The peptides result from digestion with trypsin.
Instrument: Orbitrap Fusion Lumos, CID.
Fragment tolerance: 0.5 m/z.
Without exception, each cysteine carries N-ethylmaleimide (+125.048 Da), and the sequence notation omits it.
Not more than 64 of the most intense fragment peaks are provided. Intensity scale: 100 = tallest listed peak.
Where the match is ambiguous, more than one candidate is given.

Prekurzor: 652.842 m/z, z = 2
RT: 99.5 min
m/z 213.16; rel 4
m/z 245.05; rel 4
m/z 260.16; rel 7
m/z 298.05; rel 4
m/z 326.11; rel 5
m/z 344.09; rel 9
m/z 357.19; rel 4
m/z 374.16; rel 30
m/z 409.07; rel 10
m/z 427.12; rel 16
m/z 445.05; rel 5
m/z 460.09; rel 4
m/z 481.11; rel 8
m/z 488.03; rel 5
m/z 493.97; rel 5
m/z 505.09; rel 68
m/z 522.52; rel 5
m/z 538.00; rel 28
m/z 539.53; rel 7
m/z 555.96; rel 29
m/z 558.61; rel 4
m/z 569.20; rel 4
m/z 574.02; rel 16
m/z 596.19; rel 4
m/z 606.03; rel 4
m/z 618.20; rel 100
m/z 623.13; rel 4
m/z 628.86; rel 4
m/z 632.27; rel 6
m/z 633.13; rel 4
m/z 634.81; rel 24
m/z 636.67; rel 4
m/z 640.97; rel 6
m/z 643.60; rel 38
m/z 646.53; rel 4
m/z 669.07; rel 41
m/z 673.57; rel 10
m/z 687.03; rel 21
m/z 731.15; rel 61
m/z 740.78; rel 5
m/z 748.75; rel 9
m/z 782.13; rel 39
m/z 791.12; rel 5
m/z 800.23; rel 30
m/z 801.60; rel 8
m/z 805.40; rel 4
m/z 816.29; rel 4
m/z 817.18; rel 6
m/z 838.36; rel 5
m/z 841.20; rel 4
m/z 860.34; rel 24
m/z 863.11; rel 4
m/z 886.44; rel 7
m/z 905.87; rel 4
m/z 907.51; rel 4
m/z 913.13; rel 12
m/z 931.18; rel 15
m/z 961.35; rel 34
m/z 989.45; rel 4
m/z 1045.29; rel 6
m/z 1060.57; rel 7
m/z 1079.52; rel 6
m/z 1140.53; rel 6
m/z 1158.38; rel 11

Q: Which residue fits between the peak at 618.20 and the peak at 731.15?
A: Gap 112.95: leucine or isoleucine (L/I), residue mass 113.08.

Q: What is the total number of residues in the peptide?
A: 11 residues long.

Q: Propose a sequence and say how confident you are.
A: EDVTEIIMNLK - very strong

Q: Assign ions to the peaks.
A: y2 (260.16), y3 (374.16), y4 (505.09), y5 (618.20), y6 (731.15), y7 (860.34), y8 (961.35), y8^2+ (481.11), y9 (1060.57), b3 (344.09), b4 (445.05), b5 (574.02), b6 (687.03), b7 (800.23), b8 (931.18), b9 (1045.29), b10 (1158.38), y4-NH3 (488.03), b4-H2O (427.12), b5-H2O (555.96), b6-H2O (669.07), b7-H2O (782.13), b8-H2O (913.13), b10-H2O (1140.53), precursor-H2O^2+ (643.60)

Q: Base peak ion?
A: m/z: 618.20 | Ion: y5 | Description: the last 5 residues (IMNLK), charge 1+